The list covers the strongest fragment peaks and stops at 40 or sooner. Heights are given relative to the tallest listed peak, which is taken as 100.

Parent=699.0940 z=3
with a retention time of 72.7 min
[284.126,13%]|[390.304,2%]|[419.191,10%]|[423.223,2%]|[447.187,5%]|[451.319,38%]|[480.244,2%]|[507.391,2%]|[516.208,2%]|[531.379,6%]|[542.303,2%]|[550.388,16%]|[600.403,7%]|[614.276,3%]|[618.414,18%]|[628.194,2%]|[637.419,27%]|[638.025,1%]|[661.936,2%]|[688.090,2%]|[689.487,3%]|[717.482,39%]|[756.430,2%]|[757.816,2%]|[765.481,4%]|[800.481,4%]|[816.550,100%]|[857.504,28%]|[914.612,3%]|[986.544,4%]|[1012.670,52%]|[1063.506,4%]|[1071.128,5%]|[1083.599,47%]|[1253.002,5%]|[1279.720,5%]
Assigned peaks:
y1 +K(tmtpro): 451.319
y2 +V: 550.388
y3 +S: 637.419
y4 +Y: 800.481
y5 +G: 857.504
y6 +E: 986.544
y7 +P: 1083.599
y7^2: 542.303
y9 +PV: 1279.720
b2 +(tmtpro)-LL: 531.379
b3 +S: 618.414
b4 +V: 717.482
b5 +V: 816.550
b7 +PV: 1012.670
b3-H2O: 600.403
a1: 390.304
a4: 689.487
internal-PEG: 284.126
internal-PVPE: 423.223
internal-PEGY: 447.187
internal-PVPEG: 480.244
Peptide candidates:
- (tmtpro)-LLSVVPVPEGYSVK(tmtpro) [99%]
Mods: a TMTpro tag on the N-terminus and a TMTpro tag on K14 | Monoisotopic mass: 2094.2586 Da | Precursor error: +0.8 ppm | Intensity explained: 90% | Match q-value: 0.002 | Taxon: Homo sapiens | Measured neutral mass: 2094.260 Da

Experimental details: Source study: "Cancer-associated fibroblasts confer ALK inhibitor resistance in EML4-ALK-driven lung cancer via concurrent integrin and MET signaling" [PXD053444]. Species of origin: Homo sapiens. Sample conditions: run type: fraction series; extract: whole proteome (no phospho-enrichment); tmt channels: vehicle (DMSO) or ALK inhibitor (AL1), monoculture or coculture with fibroblasts, 4 replicates each; fraction: 03. Protease for the digest: trypsin. Run on Q Exactive.